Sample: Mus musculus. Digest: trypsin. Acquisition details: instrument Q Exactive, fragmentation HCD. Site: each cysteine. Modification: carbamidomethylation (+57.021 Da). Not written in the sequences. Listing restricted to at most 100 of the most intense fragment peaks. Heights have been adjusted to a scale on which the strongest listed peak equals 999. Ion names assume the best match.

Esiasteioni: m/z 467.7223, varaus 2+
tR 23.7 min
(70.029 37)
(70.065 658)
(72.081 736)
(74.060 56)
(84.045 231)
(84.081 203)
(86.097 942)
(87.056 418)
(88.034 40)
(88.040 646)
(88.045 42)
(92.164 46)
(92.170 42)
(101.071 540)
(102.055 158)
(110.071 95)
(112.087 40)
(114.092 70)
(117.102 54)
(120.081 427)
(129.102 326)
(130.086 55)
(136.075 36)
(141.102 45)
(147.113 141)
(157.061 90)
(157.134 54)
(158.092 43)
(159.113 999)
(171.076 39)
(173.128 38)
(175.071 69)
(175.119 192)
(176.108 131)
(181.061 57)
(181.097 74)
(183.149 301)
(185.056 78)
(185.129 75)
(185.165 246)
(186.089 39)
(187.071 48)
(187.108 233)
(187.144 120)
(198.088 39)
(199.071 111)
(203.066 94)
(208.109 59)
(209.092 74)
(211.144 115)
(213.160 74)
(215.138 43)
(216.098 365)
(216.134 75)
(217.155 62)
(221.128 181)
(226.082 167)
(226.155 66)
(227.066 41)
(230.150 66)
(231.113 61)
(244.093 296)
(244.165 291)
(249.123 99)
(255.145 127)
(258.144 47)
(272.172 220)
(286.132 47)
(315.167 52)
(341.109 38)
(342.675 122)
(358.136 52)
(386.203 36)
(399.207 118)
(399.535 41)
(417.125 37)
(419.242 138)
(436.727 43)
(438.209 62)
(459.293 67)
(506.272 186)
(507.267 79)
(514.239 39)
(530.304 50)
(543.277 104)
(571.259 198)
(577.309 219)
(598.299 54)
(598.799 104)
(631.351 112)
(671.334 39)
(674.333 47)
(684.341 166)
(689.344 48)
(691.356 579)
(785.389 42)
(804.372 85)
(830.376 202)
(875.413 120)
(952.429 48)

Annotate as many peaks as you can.
175.119 [y1 +R]; 272.172 [y2 +P]; 419.242 [y3 +F]; 506.272 [y4 +S]; 577.309 [y5 +A]; 691.356 [y6 +N]; 244.093 [b2 +NE]; 358.136 [b3 +N]; 158.092 [y1-NH3]; 255.145 [y2-NH3]; 674.333 [y6-NH3]; 226.082 [b2-H2O]; 227.066 [b2-NH3]; 341.109 [b3-NH3]; 87.056 [a1]; 216.098 [a2]; 70.065 [imm P]; 84.045 [imm E-H2O]; 102.055 [imm E]; 112.087 [imm R-NH3]; 120.081 [imm F]

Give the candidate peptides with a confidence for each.
NENASFPR [99%]

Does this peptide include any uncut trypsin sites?
The peptide contains none.